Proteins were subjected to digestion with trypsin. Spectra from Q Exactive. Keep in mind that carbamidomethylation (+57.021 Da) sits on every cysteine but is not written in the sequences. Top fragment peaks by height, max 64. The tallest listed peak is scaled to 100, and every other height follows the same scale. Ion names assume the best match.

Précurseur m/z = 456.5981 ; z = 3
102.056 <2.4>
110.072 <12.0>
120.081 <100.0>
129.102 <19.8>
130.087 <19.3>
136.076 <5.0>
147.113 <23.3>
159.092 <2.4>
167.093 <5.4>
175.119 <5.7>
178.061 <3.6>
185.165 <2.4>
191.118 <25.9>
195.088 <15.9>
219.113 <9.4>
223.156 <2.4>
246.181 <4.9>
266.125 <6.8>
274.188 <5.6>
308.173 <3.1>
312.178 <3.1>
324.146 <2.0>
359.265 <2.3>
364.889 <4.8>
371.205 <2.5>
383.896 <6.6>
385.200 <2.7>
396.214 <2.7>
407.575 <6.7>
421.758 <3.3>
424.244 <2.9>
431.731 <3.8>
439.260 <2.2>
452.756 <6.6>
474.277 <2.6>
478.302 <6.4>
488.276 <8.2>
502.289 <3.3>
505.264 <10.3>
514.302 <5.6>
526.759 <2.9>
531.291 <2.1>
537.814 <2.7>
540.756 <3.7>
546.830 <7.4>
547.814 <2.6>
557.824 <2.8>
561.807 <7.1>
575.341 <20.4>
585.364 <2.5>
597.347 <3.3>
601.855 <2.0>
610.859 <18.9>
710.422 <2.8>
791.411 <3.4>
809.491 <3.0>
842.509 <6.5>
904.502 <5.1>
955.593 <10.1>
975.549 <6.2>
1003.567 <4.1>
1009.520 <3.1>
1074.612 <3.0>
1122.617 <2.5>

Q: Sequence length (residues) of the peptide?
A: Residue count: 12.

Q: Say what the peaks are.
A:
147.113 → y1
246.181 → y2
359.265 → y3
585.364 → y5
842.509 → y7
421.758 → y7^2
955.593 → y8
478.302 → y8^2
546.830 → y9^2
364.889 → y9^3
575.341 → y10^2
383.896 → y10^3
610.859 → y11^2
407.575 → y11^3
219.113 → b2
1009.520 → b9
505.264 → b9^2
561.807 → b10^2
129.102 → y1-H2O
130.087 → y1-NH3
601.855 → y11-H2O^2
191.118 → a2
167.093 → int(GH-CO)
195.088 → int(GH)
266.125 → int(AGH)
308.173 → int(GHL)
102.056 → imm. E
110.072 → imm. H
120.081 → imm. F

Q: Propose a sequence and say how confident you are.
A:
1. FAGHLTRPELVK (confident, 99%)